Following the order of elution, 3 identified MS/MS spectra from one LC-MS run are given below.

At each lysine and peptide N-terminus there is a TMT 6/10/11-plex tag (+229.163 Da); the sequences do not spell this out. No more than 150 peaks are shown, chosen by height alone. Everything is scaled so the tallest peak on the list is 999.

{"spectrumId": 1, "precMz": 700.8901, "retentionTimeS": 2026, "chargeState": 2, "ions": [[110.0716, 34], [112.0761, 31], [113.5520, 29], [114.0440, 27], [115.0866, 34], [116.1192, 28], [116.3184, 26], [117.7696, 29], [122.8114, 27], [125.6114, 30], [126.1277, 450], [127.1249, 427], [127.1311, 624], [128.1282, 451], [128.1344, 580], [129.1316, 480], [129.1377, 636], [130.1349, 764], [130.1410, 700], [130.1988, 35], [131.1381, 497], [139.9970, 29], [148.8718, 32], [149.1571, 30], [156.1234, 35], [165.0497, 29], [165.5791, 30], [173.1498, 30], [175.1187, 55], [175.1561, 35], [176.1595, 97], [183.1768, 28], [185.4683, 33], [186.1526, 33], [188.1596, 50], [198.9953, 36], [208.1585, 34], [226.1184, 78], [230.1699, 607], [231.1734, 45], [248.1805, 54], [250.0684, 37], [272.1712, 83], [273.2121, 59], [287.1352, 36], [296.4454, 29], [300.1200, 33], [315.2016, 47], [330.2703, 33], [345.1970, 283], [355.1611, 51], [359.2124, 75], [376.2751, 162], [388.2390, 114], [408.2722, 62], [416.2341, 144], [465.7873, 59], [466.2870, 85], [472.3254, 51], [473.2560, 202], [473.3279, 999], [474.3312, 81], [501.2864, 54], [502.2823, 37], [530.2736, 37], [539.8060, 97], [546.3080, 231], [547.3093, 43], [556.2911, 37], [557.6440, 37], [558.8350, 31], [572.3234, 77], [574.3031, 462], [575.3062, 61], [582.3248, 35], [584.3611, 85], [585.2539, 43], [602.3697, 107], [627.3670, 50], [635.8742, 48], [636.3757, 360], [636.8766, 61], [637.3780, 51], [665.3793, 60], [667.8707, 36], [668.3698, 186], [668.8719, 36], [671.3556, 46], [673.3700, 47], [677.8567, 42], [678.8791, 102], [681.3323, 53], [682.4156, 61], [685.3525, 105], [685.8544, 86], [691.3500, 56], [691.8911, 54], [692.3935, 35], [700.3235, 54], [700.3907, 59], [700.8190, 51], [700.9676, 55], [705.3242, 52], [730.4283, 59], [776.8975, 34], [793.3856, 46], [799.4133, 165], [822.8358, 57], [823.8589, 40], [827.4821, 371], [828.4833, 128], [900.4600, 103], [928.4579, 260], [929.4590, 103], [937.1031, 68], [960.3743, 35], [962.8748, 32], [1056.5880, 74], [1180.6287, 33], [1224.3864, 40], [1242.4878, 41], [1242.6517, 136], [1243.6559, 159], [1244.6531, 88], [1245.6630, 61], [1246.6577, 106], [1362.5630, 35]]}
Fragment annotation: 376.2751 [y1 +K] | 473.3279 [y2 +P] | 602.3697 [y3 +E] | 730.4283 [y4 +Q] | 827.4821 [y5 +P] | 1056.5880 [y8 +AGT] | 345.1970 [b1 +D] | 416.2341 [b2 +A] | 473.2560 [b3 +G] | 574.3031 [b4 +T] | 671.3556 [b5 +P] | 799.4133 [b6 +Q] | 928.4579 [b7 +E] | 584.3611 [y3-H2O] | 556.2911 [b4-H2O] | 388.2390 [a2] | 546.3080 [a4] | 900.4600 [a7] | 691.8911 [parent-H2O 2+] | 226.1184 [internal-PQ] | 355.1611 [internal-PQE] | 230.1699 [tag ion] | 126.1277 [reporter] | 127.1249 [reporter] | 127.1311 [reporter] | 128.1282 [reporter] | 128.1344 [reporter] | 129.1316 [reporter] | 129.1377 [reporter] | 130.1349 [reporter] | 130.1410 [reporter] | 131.1381 [reporter] | 231.1734 [tag ion isotope] | 474.3312 [y2 isotope] | 547.3093 [a4 isotope] | 575.3062 [b4 isotope] | 692.3935 [parent-H2O 2+ isotope] | 828.4833 [y5 isotope] | 929.4590 [b7 isotope]
Best match: DAGTPQEPK [very high, 99%]
Matched intensity: 69%
Cleavages seen: 8 of 8
Protein's organism: Equus caballus
Observed mass: 1399.766 Da

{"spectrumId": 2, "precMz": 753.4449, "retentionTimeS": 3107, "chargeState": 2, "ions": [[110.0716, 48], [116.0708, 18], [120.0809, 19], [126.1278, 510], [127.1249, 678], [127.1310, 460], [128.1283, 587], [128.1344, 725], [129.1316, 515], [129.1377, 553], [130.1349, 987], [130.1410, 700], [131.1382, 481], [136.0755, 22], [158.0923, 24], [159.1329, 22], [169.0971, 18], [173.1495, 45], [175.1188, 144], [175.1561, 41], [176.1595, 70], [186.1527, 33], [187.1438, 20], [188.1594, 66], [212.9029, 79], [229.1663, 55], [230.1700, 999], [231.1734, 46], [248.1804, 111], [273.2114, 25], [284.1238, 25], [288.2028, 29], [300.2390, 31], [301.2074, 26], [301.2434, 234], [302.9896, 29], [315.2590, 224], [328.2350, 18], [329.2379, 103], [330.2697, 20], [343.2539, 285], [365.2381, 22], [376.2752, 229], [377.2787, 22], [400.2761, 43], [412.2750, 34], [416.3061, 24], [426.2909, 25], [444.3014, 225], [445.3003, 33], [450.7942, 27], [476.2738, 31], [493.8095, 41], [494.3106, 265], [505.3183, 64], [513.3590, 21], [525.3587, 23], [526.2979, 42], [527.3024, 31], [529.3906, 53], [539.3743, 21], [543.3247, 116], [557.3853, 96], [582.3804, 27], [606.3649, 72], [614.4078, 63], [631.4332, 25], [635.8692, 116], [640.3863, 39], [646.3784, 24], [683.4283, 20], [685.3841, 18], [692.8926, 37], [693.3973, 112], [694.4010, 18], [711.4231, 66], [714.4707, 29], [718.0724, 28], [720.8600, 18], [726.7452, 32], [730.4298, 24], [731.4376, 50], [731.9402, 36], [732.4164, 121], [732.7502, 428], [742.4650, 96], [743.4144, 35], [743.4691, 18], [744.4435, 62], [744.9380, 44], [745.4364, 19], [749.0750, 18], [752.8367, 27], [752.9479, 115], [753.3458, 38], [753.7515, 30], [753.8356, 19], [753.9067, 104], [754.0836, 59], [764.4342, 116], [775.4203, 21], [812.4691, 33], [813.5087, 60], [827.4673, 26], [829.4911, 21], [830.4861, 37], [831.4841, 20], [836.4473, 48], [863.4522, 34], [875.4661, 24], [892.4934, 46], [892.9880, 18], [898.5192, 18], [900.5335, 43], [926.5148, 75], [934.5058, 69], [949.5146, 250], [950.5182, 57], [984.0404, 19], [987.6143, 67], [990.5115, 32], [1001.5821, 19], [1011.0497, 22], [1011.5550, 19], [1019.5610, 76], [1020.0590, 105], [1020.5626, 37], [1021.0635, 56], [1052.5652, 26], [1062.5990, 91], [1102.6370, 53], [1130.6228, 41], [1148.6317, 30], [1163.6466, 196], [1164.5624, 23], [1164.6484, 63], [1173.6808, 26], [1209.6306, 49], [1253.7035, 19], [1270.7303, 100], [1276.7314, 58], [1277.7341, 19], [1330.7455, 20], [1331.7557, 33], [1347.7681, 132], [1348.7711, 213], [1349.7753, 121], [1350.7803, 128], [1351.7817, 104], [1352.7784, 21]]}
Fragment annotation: 376.2752 [y1 +K] | 505.3183 [y2 +E] | 606.3649 [y3 +T] | 693.3973 [y4 +S] | 764.4342 [y5 +A] | 892.4934 [y6 +Q] | 949.5146 [y7 +G] | 1062.5990 [y8 +I] | 1163.6466 [y9 +T] | 343.2539 [b1 +I] | 444.3014 [b2 +T] | 557.3853 [b3 +I] | 614.4078 [b4 +G] | 742.4650 [b5 +Q] | 813.5087 [b6 +A] | 900.5335 [b7 +S] | 1001.5821 [b8 +T] | 1130.6228 [b9 +E] | 875.4661 [y6-NH3] | 426.2909 [b2-H2O] | 539.3743 [b3-H2O] | 315.2590 [a1] | 416.3061 [a2] | 529.3906 [a3] | 714.4707 [a5] | 744.4435 [parent-H2O 2+] | 230.1700 [tag ion] | 126.1278 [reporter] | 127.1249 [reporter] | 127.1310 [reporter] | 128.1283 [reporter] | 128.1344 [reporter] | 129.1316 [reporter] | 129.1377 [reporter] | 130.1349 [reporter] | 130.1410 [reporter] | 131.1382 [reporter] | 231.1734 [tag ion isotope] | 377.2787 [y1 isotope] | 445.3003 [b2 isotope] | 694.4010 [y4 isotope] | 743.4691 [b5 isotope] | 950.5182 [y7 isotope] | 1164.6484 [y9 isotope]
Best match: ITIGQASTEK [very high, 99%]
Matched intensity: 64%
Cleavages seen: 9 of 9
Protein's organism: Equus caballus
Observed mass: 1504.875 Da
Likely co-fragmented peptide: VM(+15.99)LGETNPADSKPGTIR (3+, m/z 754.08): 175.1188 [y1] | 288.2028 [y2] | 476.2738 [b2] | 543.3247 [y5] | 646.3784 [b4] | 775.4203 [b5] | 987.6143 [y7] | 990.5115 [b7] | 1102.6370 [y8] | 1173.6808 [y9] | 1270.7303 [y10]

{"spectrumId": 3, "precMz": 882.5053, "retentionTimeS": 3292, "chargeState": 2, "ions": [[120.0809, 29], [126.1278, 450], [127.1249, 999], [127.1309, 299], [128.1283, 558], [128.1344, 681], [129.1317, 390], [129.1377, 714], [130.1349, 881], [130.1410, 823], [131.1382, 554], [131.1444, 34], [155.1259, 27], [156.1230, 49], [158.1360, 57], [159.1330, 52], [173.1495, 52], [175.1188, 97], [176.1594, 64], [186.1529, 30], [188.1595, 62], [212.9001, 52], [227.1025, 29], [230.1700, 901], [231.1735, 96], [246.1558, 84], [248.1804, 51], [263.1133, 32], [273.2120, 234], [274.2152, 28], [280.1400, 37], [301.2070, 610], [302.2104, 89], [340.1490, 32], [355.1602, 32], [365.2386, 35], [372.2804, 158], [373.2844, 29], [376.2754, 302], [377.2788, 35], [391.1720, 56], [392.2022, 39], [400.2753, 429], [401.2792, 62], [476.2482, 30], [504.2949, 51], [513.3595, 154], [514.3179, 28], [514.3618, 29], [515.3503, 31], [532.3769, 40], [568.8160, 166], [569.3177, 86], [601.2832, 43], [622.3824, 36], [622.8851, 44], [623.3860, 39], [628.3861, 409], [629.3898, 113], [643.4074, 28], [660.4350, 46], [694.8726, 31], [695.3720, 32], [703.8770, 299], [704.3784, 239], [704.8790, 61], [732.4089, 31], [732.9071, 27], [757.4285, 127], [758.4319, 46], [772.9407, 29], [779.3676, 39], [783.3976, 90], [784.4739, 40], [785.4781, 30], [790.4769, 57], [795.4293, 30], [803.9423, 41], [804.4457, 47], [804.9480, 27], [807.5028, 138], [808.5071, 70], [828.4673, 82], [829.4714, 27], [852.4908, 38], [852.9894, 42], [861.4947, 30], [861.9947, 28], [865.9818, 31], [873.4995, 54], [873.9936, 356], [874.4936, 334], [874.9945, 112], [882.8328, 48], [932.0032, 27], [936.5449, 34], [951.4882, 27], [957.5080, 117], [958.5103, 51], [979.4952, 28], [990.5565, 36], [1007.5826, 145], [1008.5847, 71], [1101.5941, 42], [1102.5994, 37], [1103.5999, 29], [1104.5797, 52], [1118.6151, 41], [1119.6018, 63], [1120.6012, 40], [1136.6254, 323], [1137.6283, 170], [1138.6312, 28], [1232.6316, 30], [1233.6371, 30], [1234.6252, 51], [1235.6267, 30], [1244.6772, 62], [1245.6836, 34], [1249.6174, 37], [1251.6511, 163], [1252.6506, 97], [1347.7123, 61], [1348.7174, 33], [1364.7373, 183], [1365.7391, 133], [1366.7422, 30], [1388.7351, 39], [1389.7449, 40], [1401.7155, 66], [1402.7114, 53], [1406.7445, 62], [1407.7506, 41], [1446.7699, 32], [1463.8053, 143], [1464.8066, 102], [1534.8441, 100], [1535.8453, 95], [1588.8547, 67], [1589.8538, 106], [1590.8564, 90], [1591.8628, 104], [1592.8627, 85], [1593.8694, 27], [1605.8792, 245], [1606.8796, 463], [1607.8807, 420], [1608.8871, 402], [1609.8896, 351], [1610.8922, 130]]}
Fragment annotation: 376.2754 [y1 +K] | 532.3769 [y2 +R] | 660.4350 [y3 +Q] | 807.5028 [y4 +F] | 936.5449 [y5 +E] | 1007.5826 [y6 +A] | 504.2949 [y6 2+] | 1136.6254 [y7 +E] | 568.8160 [y7 2+] | 1251.6511 [y8 +D] | 1364.7373 [y9 +L] | 1463.8053 [y10 +V] | 732.4089 [y10 2+] | 301.2070 [b1 +A] | 400.2753 [b2 +V] | 513.3595 [b3 +L] | 628.3861 [b4 +D] | 757.4285 [b5 +E] | 828.4673 [b6 +A] | 957.5080 [b7 +E] | 1104.5797 [b8 +F] | 1232.6316 [b9 +Q] | 1388.7351 [b10 +R] | 694.8726 [b10 2+] | 514.3618 [y2-H2O] | 515.3503 [y2-NH3] | 643.4074 [y3-NH3] | 790.4769 [y4-NH3] | 990.5565 [y6-NH3] | 1118.6151 [y7-H2O] | 1119.6018 [y7-NH3] | 1233.6371 [y8-H2O] | 1234.6252 [y8-NH3] | 1347.7123 [y9-NH3] | 1446.7699 [y10-NH3] | 273.2120 [a1] | 372.2804 [a2] | 873.4995 [parent-H2O 2+] | 873.9936 [parent-NH3 2+] | 120.0809 [imm F] | 230.1700 [tag ion] | 126.1278 [reporter] | 127.1249 [reporter] | 127.1309 [reporter] | 128.1283 [reporter] | 128.1344 [reporter] | 129.1317 [reporter] | 129.1377 [reporter] | 130.1349 [reporter] | 130.1410 [reporter] | 131.1382 [reporter] | 131.1444 [reporter] | 231.1735 [tag ion isotope] | 274.2152 [a1 isotope] | 302.2104 [b1 isotope] | 373.2844 [a2 isotope] | 377.2788 [y1 isotope] | 401.2792 [b2 isotope] | 569.3177 [y7 2+ isotope] | 629.3898 [b4 isotope] | 695.3720 [b10 2+ isotope] | 732.9071 [y10 2+ isotope] | 758.4319 [b5 isotope] | 808.5071 [y4 isotope] | 829.4714 [b6 isotope] | 874.4936 [parent-NH3 2+ isotope] | 874.9945 [parent-NH3 2+ 2nd isotope] | 958.5103 [b7 isotope] | 1008.5847 [y6 isotope] | 1120.6012 [y7-NH3 isotope] | 1137.6283 [y7 isotope] | 1138.6312 [y7 2nd isotope] | 1235.6267 [y8-NH3 isotope] | 1252.6506 [y8 isotope] | 1348.7174 [y9-NH3 isotope] | 1365.7391 [y9 isotope] | 1366.7422 [y9 2nd isotope] | 1389.7449 [b10 isotope] | 1464.8066 [y10 isotope]
Best match: AVLDEAEFQRK [very high, 99%]
Matched intensity: 72%
Cleavages seen: 10 of 10
Protein's organism: Equus caballus
Observed mass: 1762.996 Da

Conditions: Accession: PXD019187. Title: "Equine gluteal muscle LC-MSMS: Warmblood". The sample was sourced from Equus caballus. The study asks which molecular changes drive myofibrillar myopathy (MFM) in Warmblood horses. Gluteus medius biopsies from 5 MFM and 4 control Warmblood horses were profiled by TMT10 quantitative proteomics alongside a separate mRNA-seq dataset. Proteolysis: trypsin. The mass spectrometer was Q Exactive HF.